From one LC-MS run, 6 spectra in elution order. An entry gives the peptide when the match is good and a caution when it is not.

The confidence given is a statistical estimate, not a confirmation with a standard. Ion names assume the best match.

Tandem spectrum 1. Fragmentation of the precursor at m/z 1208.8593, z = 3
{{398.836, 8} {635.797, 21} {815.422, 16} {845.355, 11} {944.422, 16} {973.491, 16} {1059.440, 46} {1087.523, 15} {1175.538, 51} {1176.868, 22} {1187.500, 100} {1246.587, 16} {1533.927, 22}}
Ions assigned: b10 = 1187.500; y11 = 1175.538; b9 = 1059.440; b8 = 944.422; y9 = 973.491; y7 = 815.422; y12 = 1246.587; y21++ = 1087.523; b7 = 845.355
Match: REESPMDVDQPS[Phospho]PSAQDTQSIASDGTPQGEKEK
How sure: 0.80

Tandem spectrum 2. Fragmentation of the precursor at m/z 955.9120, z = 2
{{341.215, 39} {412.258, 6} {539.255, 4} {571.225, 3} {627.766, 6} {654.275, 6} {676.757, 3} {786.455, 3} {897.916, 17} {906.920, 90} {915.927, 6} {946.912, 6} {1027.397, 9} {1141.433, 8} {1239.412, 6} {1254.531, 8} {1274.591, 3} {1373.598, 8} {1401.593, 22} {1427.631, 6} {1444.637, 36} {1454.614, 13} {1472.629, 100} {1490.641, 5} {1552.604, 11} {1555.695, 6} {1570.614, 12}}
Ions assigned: b13-H3PO4 = 1472.629; precursor-H3PO4++ = 906.920; b12-H3PO4 = 1401.593; b13 = 1570.614; b13-H2O = 1552.604; b9-H3PO4 = 1027.397; b11-H3PO4 = 1254.531; precursor-H2O++ = 946.912; y4 = 412.258; b11-H3PO4++ = 627.766; y14-H2O = 1555.695; b10 = 1239.412; b5-H3PO4 = 539.255; b11++ = 676.757; b10-H3PO4++ = 571.225; y7 = 786.455; y11 = 1274.591
Match: RT[Phospho]PSDDEEDNLFAPPK
How sure: 0.45
Next best: RTPS[Phospho]DDEEDNLFAPPK, 0.45
Positional isomers that this scan does not fully resolve.

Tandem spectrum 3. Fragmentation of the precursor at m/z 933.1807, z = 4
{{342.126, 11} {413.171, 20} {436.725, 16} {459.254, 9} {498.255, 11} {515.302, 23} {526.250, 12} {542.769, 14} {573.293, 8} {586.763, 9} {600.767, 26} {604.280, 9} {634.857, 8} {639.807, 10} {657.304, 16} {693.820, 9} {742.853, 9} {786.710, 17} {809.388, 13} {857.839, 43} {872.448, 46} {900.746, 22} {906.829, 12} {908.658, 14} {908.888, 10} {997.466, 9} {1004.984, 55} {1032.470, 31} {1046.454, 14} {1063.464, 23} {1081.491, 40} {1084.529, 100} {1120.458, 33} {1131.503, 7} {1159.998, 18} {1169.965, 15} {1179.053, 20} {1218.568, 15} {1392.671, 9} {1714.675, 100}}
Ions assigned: y11 = 1084.529; y9 = 872.448; y30+++ = 1032.470; y9++ = 436.725; y11++ = 542.769; y5 = 459.254; y6 = 573.293
Match: KYTLENKEEGSLS[Phospho]DTEADAVSGQLPDPTTNPSAGK
How sure: 0.15
Next best: KYTLENKEEGS[Phospho]LSDTEADAVSGQLPDPTTNPSAGK, 0.15; KY[Phospho]TLENKEEGSLSDTEADAVSGQLPDPTTNPSAGK, 0.10; KYTLENKEEGSLSDT[Phospho]EADAVSGQLPDPTTNPSAGK, 0.10
Positional isomers that this scan does not fully resolve.

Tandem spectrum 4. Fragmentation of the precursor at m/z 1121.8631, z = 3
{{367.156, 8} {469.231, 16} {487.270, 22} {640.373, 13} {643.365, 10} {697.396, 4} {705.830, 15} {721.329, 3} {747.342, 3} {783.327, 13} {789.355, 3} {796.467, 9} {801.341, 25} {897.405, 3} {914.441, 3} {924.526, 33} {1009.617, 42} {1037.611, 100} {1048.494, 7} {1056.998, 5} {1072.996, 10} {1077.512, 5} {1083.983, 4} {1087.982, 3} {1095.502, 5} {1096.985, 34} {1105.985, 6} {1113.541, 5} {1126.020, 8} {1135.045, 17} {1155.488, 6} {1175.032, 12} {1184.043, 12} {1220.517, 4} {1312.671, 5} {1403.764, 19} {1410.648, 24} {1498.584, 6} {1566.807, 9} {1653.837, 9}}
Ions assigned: b10 = 1037.611; a10 = 1009.617; b9 = 924.526; y14-H3PO4 = 1410.648; y5 = 487.270; b14 = 1403.764; y14-H3PO4++ = 705.830; b6 = 640.373; b15 = 1566.807; b8 = 796.467; b16 = 1653.837; y22-NH3++ = 1155.488; y23++ = 1220.517; b7 = 697.396
Match: RVVLGDGVQLPPGDYSTTPGGTLFS[Phospho]TT[Phospho]PGGTR
How sure: 0.30
Next best: RVVLGDGVQLPPGDYSTTPGGT[Phospho]LFSTT[Phospho]PGGTR, 0.15; RVVLGDGVQLPPGDYSTTPGGTLFST[Phospho]T[Phospho]PGGTR, 0.10; RVVLGDGVQLPPGDYSTTPGGT[Phospho]LFS[Phospho]TTPGGTR, 0.10
Positional isomers that this scan does not fully resolve.

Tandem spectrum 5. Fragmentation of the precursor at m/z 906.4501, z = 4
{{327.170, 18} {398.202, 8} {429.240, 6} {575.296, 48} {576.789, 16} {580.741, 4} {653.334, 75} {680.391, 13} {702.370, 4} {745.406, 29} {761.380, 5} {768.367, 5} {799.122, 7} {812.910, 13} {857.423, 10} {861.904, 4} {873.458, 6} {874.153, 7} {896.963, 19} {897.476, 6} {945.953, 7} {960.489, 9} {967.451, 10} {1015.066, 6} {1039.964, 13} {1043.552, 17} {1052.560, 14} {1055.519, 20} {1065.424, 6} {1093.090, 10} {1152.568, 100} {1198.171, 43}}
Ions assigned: y10 = 1152.568; y5 = 653.334; y9 = 1055.519; b17-H3PO4++ = 896.963; y5++ = 327.170; y10++ = 576.789; b20-H3PO4++ = 1052.560; b15-H3PO4++ = 812.910; b17++ = 945.953; y6 = 768.367; b7-H3PO4 = 761.380; b15++ = 861.904
Match: ES[Phospho]QLAHIKDEPPPLSPAPLTPATPSSLDPFFSR
How sure: 0.60
Next best: ESQLAHIKDEPPPLS[Phospho]PAPLTPATPSSLDPFFSR, 0.30
Positional isomers that this scan does not fully resolve.

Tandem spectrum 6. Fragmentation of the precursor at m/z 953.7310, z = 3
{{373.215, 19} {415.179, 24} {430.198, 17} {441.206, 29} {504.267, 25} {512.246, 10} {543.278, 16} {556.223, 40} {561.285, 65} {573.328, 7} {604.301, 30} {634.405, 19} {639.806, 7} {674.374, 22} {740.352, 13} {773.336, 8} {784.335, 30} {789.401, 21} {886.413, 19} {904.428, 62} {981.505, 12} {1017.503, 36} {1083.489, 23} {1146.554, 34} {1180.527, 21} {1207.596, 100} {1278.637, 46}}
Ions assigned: y10 = 1207.596; y11 = 1278.637; y10++ = 604.301; y3 = 373.215; y8 = 981.505; y5 = 573.328
Match: [Gln->pyro-Glu]-QITQEEDDS[Phospho]DEEVAPENFFSLPEK
How sure: 0.40
Next best: [Gln->pyro-Glu]-QIT[Phospho]QEEDDSDEEVAPENFFSLPEK, 0.20
Positional isomers that this scan does not fully resolve.

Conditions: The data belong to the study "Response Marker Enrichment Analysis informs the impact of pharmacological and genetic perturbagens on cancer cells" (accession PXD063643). Species sampled: Homo sapiens. Sample conditions: strain: MV4-11; material: acute myeloid leukaemia cell line cells; health: acute myeloid leukaemia; treatment: cytarabine; dose: 2 µM; time: 24 h; extract: phosphopeptide enrichment (TiO2). The protease used was trypsin. Mass spectrometer used: Q Exactive.